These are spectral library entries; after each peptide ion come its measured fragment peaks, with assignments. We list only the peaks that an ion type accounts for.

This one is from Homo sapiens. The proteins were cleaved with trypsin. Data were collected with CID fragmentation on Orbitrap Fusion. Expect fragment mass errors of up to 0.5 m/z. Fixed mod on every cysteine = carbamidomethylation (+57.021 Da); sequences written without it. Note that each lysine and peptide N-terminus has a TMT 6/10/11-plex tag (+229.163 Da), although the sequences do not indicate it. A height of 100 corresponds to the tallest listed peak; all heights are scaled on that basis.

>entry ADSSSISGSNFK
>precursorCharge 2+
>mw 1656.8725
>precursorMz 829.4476
m/z,Height [%],label
273.2,6,a1
301.2,11,b1
376.3,27,y1
416.3,83,b2
417.1,8,b2 isotope
475.3,6,a3
503.3,17,b3
523.4,21,y2
562.3,8,a4
590.3,20,b4
637.3,18,y3
649.3,10,a5
659.4,17,b5-H2O
677.3,40,b5
724.4,16,y4
772.4,29,b6-H2O
781.4,51,y5
820.2,38,p-H2O++
850.3,7,y6-H2O
859.2,9,b7-H2O
868.6,100,y6
877.4,26,b7
916.3,7,b8-H2O
934.3,14,b8
981.4,32,y7
1021.3,14,b9
1068.3,30,y8
1135.3,25,b10
1155.4,27,y9
1242.4,100,y10
1243.6,25,y10 isotope
1282.4,23,b11
1283.4,8,b11 isotope
1357.5,25,y11
1358.5,8,y11 isotope
Probability: 99%

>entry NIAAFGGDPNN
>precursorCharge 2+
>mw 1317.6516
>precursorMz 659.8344
m/z,Height [%],label
230.2,3,y2-NH3
327.2,8,y3-NH3
344.3,40,y3 or b1
457.4,4,b2
459.3,5,y4
516.3,5,y5
528.4,13,b3
529.4,3,b3 isotope
556.3,4,y6-NH3
573.3,40,y6
599.5,39,b4
651.1,22,p-H2O++
720.5,41,y7
746.4,51,b5
791.3,11,y8
860.5,9,b7
862.4,5,y9
975.6,100,y10 or b8
Probability: 99%